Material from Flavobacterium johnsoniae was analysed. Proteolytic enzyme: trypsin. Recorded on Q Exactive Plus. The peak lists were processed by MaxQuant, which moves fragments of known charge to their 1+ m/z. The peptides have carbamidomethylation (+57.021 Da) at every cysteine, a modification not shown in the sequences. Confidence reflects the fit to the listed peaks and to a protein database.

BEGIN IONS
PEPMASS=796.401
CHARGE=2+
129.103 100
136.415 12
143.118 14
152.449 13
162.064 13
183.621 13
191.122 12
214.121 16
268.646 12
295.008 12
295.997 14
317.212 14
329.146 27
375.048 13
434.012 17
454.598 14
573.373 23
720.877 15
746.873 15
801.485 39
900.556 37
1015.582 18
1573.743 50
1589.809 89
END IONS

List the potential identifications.
1) VNDM(ox)TDVIDNALKK, 0.99

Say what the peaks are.
- 573.373: y_5
- 801.485: y_7
- 900.556: y_8
- 1015.582: y_9
- 746.873: y_13++
- 214.121: b_2
- 329.146: b_3
- 129.103: y_1-H2O

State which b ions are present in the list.
b2 and b3.